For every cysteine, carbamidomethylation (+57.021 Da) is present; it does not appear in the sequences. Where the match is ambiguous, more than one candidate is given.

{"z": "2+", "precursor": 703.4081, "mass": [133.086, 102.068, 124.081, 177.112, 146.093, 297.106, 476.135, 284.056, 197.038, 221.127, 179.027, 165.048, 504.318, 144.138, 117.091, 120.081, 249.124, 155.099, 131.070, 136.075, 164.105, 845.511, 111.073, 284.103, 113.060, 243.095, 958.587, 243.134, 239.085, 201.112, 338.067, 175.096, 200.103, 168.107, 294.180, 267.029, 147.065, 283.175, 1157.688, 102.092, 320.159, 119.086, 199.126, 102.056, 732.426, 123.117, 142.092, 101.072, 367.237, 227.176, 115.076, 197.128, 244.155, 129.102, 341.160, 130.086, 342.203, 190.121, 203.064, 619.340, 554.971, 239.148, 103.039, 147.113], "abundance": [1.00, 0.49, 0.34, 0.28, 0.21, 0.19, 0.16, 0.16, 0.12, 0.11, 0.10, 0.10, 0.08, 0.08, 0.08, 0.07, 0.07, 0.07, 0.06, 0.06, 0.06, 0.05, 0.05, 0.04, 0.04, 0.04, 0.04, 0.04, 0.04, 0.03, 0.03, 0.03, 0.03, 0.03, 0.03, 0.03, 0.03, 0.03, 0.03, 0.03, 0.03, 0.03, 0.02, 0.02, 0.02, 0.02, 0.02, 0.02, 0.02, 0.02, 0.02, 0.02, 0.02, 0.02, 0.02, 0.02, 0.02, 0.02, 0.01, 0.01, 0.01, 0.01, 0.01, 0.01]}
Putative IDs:
  TFAQLILDPIFK: very likely, 90%
Modifications: none
Theoretical neutral mass: 1404.8017 Da
Cleavages seen: 9 of 11
Protein: Elongation factor 2b (eef2b, Q6P3J5)
Fragment ions:
147.113 y1
294.180 y2
504.318 y4
619.340 y5
732.426 y6
845.511 y7
958.587 y8
1157.688 y10
249.124 b2
320.159 b3
129.102 y1-H2O
130.086 y1-NH3
221.127 a2
101.072 imm(Q)
120.081 imm(F)

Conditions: Source species: Danio rerio. 25 larval heads lysed in LYSE buffer with beads and sonication; iST kit (PreOmics) digestion; C18 nano-LC (Ultimate 3000 RSLCnano) on Q Exactive, HCD; MaxQuant label-free quantification. Conditions of this sample: material: larval heads. Enzyme used for proteolysis: trypsin. Source instrument: Q Exactive. Where isotope peaks gave a fragment's charge, it was converted to its singly charged m/z.